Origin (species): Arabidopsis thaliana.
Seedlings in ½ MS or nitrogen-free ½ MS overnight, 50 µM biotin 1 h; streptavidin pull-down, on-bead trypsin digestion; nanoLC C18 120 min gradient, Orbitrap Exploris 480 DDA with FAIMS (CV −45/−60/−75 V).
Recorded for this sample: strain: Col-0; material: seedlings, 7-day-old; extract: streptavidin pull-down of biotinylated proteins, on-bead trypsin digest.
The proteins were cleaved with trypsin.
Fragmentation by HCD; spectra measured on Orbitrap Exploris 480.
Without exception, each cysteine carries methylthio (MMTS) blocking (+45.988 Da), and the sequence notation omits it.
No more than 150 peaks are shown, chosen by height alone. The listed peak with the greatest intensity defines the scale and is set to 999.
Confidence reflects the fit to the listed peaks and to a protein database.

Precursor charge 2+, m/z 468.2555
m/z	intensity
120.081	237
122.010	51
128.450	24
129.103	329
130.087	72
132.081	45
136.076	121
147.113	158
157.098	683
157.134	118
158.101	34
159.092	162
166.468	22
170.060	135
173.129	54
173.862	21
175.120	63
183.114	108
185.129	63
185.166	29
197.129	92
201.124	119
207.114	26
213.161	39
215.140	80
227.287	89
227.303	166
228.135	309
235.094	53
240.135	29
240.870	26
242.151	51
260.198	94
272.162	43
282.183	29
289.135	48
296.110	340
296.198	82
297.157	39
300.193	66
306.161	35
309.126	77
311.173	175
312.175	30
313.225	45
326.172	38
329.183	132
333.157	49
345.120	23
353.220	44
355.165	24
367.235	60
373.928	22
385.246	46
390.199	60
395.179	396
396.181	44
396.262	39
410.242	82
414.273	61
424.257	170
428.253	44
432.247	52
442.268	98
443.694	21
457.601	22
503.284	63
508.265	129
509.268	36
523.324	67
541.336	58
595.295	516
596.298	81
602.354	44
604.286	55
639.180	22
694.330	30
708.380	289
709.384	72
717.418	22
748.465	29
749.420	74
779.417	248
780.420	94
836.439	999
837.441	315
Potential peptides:
1) VGALSIVCK | 0.99
Modified residues: only the fixed ones; Formula: C40H74N10O11S2; Calculated monoisotopic mass: 934.4980 Da; Precursor error: -1.7 ppm; Share of listed intensity explained: 66%; Bonds covered: 8 of 8; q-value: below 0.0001; Observed mass: 934.496 Da
Assigned peaks: 836.439 (y8) | 157.098 (b2) | 595.295 (y5) | 395.179 (y3) | 296.110 (y2) | 129.103 (a2) | 837.441 (y8 M+1) | 228.135 (b3) | 708.380 (y6) | 779.417 (y7) | 147.113 (y1) | 329.183 (int(GALS)) | 508.265 (y4) | 201.124 (int(LS)) | 157.134 (int(AL-CO)) | 183.114 (int(LS-H2O)) | 780.420 (y7 M+1) | 410.242 (b5-H2O) | 596.298 (y5 M+1) | 130.087 (y1-NH3) | 709.384 (y6 M+1) | 523.324 (b6-H2O) | 300.193 (int(SIV)) | 185.129 (int(AL)) | 541.336 (b6) | 173.129 (int(LS-CO)) | 242.151 (int(GAL)) | 385.246 (int(ALSI)) | 396.181 (y3 M+1) | 428.253 (b5) | 272.162 (int(ALS)) | 213.161 (int(IV)) | 509.268 (y4 M+1) | 158.101 (b2 M+1) | 282.183 (int(SIV-H2O)) | 185.166 (int(IV-CO))